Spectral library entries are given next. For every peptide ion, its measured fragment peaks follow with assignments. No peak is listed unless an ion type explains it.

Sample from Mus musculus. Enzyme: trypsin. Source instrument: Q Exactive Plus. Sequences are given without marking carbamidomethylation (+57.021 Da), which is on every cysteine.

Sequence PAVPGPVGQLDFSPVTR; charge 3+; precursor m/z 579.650
120.08; 586 [F immonium]
141.10; 205 [a2]
155.08; 93 [internal PG]
169.10; 673 [b2]
169.13; 221 [internal VP-CO]
173.13; 38 [internal VT-CO]
175.12; 281 [y1]
186.09; 220 [internal GQ]
197.13; 200 [internal VP]
201.12; 102 [internal VT]
207.11; 40 [internal FS-CO]
229.12; 109 [internal LD]
235.11; 154 [internal FS]
236.65; 110 [y4²⁺]
252.13; 45 [internal PGP]
254.15; 90 [internal VPG]
259.14; 80 [y2-NH3]
268.17; 352 [b3]
276.16; 79 [y2]
351.20; 327 [internal VPGP]
375.24; 66 [y3]
408.22; 82 [internal PGPVG]
422.24; 722 [b5]
455.26; 141 [y4-NH3]
472.29; 628 [y4]
536.28; 221 [internal PGPVGQ]
559.32; 552 [y5]
590.36; 83 [a7]
618.36; 218 [b7]
675.38; 77 [b8]
706.39; 818 [y6]
775.44; 75 [a9]
803.44; 331 [b9]
821.41; 1000 [y7]
934.50; 324 [y8]
1031.55; 74 [b11]
1102.55; 43 [y10-NH3]
Conf.: 0.99